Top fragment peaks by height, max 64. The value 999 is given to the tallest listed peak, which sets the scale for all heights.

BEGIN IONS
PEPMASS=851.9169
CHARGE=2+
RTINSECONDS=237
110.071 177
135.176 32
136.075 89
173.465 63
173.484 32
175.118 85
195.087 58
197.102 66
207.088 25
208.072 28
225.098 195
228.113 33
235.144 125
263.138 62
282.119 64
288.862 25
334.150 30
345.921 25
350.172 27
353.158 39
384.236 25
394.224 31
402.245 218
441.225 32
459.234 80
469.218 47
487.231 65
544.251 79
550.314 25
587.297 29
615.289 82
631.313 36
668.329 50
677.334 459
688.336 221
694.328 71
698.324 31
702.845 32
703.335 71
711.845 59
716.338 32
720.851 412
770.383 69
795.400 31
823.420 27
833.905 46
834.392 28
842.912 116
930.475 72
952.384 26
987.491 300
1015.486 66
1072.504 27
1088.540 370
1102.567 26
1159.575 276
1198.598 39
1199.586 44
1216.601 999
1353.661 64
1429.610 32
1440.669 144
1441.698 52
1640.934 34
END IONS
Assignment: YVSHGATGK[GG]GNDQVR
P(correct): 99%
PTMs: a diglycine remnant of ubiquitin on K9 | Chemical formula: C70H111N25O25 | Theoretical neutral mass: 1701.8183 Da | Backbone bonds with an ion: 12 of 14 | Source protein: Argininosuccinate synthase (Ass1, P16460) | Location: 113-127 | Observed mass: 1701.819 Da
Annotation: {"1216.601": "y(11)", "677.334": "y(12)++", "720.851": "y(13)++", "1088.540": "y(9)", "987.491": "y(8)", "1159.575": "y(10)", "688.336": "y(6)", "402.245": "y(3)", "225.098": "int SH", "110.071": "immonium H", "1440.669": "y(13)", "235.144": "a(2)", "842.912": "precursor-H2O++", "136.075": "immonium Y", "175.118": "y(1)", "615.289": "b(6)", "459.234": "a(4)", "544.251": "b(5)", "930.475": "y(7)", "770.383": "y(14)++", "1015.486": "b(9)", "197.102": "int SH-CO", "487.231": "b(4)", "282.119": "int SHG", "1353.661": "y(12)", "263.138": "b(2)", "711.845": "y(13)-H2O++", "195.087": "int HG", "668.329": "y(12)-H2O++", "469.218": "b(4)-H2O", "1199.586": "y(11)-NH3", "353.158": "int SHGA", "1198.598": "y(11)-H2O", "631.313": "y(5)", "716.338": "b(7)", "698.324": "b(7)-H2O", "350.172": "b(3)", "1072.504": "b(10)", "384.236": "y(3)-H2O", "207.088": "int SH-H2O"}

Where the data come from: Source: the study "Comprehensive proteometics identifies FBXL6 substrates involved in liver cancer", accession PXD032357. Organism: Mus musculus. Conditions of this sample: material: liver tissue; health: tumour-adjacent tissue. Protease for the digest: trypsin. Acquisition: HCD on Orbitrap Fusion.